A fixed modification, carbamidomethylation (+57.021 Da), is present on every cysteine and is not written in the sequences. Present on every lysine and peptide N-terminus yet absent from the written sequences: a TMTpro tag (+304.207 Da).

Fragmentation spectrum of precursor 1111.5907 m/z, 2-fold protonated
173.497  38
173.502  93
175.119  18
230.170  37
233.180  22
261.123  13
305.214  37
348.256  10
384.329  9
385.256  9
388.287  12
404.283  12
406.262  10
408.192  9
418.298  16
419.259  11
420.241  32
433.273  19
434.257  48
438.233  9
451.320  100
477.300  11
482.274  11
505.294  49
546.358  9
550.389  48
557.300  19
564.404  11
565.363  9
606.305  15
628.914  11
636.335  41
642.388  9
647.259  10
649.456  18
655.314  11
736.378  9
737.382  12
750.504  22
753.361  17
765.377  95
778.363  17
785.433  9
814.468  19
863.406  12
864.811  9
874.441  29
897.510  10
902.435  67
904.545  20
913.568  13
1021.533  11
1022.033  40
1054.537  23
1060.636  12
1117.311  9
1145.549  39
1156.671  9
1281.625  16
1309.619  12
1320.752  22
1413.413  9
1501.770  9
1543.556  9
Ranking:
- EAMEHPYFYTVVK - 0.99
Share of listed intensity explained: 50% | Cleavages seen: 11 of 12 | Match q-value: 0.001 | Neutral mass: 2221.167 Da | Residues the ladder does not order: P6-Y7
What each peak is: 451.320 -> y1; 765.377 -> b4; 902.435 -> b5; 505.294 -> b2; 550.389 -> y2; 434.257 -> b1; 636.335 -> b3; 305.214 -> intact tag; 874.441 -> a5; 750.504 -> y4; 1320.752 -> y8; 649.456 -> y3; 778.363 -> b10-H2O++; 1281.625 -> a8; 913.568 -> y5; 261.123 -> PY internal; 737.382 -> a4; 1060.636 -> y6; 1309.619 -> b8; 477.300 -> a2; 655.314 -> b8++; 406.262 -> a1; 408.192 -> PYF internal

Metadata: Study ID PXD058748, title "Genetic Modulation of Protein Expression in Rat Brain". The sample was taken from Rattus norvegicus. The sample: material: whole brain. Digestion was done with trypsin. Instrument: Orbitrap Fusion, HCD.